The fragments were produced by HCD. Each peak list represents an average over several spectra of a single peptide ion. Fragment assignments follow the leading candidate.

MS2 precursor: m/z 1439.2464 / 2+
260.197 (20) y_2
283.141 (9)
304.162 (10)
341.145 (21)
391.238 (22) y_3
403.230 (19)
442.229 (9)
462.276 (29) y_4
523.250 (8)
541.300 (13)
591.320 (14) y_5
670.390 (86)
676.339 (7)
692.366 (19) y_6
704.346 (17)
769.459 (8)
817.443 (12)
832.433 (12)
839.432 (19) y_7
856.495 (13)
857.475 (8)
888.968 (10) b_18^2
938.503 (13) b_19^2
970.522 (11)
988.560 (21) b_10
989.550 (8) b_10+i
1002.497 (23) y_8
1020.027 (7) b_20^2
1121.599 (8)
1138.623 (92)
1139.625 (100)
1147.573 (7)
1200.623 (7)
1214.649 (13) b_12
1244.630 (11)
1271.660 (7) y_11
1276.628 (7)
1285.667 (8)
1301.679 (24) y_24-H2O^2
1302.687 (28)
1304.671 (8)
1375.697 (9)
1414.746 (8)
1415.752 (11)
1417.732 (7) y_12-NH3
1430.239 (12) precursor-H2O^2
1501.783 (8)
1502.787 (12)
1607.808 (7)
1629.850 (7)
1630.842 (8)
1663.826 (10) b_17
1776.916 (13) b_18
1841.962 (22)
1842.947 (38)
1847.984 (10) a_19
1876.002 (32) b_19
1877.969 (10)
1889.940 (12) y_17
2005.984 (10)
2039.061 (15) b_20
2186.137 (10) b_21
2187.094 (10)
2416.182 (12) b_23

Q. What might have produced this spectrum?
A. GLSFGGSLIRPEATGYGLVYFTEAMLK
Estimated confidence: 99%

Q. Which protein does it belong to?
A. NADP-specific glutamate dehydrogenase (gdhA, P00370), residues 198 to 224.

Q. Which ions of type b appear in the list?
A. b10, b12, b17, b18, b19, b20, b21 and b23.

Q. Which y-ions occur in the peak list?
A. y2, y3, y4, y5, y6, y7, y8, y11 and y17.

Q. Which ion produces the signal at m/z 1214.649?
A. The identity of the m/z 1214.649 peak is b_12: the first 12 residues (GLSFGGSLIRPE), charge 1+.